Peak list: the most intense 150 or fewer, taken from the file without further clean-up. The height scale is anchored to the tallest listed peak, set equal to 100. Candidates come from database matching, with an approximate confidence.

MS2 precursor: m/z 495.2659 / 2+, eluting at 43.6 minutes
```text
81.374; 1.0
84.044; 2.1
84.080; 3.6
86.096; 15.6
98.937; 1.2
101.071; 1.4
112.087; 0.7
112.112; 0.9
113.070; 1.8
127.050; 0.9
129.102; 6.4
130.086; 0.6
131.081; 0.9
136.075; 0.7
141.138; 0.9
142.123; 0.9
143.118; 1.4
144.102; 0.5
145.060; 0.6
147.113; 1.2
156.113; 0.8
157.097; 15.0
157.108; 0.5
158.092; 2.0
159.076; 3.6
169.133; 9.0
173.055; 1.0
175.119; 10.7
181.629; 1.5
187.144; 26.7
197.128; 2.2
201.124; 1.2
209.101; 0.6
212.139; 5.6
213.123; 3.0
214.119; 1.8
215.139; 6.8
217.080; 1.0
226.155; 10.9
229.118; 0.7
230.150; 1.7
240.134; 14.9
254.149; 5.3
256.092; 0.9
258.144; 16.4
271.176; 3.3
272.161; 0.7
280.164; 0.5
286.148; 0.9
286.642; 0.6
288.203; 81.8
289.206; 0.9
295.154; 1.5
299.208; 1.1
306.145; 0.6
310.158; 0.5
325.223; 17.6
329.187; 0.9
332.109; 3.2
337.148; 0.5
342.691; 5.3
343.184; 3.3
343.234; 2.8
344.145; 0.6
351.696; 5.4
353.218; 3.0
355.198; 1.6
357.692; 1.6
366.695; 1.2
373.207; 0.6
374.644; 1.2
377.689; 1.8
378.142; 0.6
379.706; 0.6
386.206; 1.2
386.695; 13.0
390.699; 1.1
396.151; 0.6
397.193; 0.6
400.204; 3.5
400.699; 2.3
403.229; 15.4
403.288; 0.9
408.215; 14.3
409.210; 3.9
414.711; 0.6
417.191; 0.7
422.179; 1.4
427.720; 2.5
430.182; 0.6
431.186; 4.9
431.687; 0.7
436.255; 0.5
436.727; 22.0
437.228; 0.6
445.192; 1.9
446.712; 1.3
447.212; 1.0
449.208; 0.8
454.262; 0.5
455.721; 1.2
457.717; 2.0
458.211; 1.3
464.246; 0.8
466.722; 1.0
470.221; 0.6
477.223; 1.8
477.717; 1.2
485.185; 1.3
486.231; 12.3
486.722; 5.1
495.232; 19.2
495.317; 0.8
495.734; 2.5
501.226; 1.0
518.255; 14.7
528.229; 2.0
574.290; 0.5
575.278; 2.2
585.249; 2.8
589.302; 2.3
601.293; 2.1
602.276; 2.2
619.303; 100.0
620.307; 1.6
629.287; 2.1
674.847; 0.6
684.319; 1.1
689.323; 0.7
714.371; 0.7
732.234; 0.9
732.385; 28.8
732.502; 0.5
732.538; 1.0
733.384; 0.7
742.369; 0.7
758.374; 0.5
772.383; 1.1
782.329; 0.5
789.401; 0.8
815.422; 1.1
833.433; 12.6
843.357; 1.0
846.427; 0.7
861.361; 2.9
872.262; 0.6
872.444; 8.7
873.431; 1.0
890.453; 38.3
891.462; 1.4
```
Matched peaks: 175.119 y1 +R; 288.203 y2 +L; 403.229 y3 +D; 518.255 y4 +D; 619.303 y5 +T; 310.158 y5²⁺; 732.385 y6 +I; 366.695 y6²⁺; 833.433 y7 +T; 890.453 y8 +G; 157.097 b2 +VG; 258.144 b3 +T; 157.108 y1-H2O; 158.092 y1-NH3; 271.176 y2-NH3; 386.206 y3-NH3; 501.226 y4-NH3; 601.293 y5-H2O; 602.276 y5-NH3; 714.371 y6-H2O; 357.692 y6-H2O²⁺; 408.215 y7-H2O²⁺; 872.444 y8-H2O; 873.431 y8-NH3; 436.727 y8-H2O²⁺; 240.134 b3-H2O; 353.218 b4-H2O; 454.262 b5-H2O; 684.319 b7-H2O; 129.102 a2; 230.150 a3; 131.081 internal GT-CO; 159.076 internal GT; 187.144 internal TI-CO; 197.128 internal TI-H2O; 201.124 internal DL-CO; 215.139 internal TI; 217.080 internal TD; 229.118 internal DL; 254.149 internal GTI-H2O; 272.161 internal GTI; 332.109 internal TDD; 344.145 internal DDL; 373.207 internal GTIT; 445.192 internal ITDD; 86.096 immonium L/I; 112.087 immonium R-NH3; 289.206 y2 isotope; 437.228 y8-H2O²⁺ isotope; 620.307 y5 isotope; 733.384 y6 isotope; 891.462 y8 isotope
Interpretation: VGTITDDLR
P(correct): 0.99
Formula: C41H72N12O16
Monoisotopic mass: 988.5189 Da
Error: -1.7 ppm
Bonds covered: 8 of 8
Order not fixed by the main ion series: none

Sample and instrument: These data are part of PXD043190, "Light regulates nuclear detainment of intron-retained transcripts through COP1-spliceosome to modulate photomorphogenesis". This one is from Arabidopsis thaliana. The proteins underwent trypsin digestion. Fragment spectra were generated by HCD and measured on Orbitrap Fusion.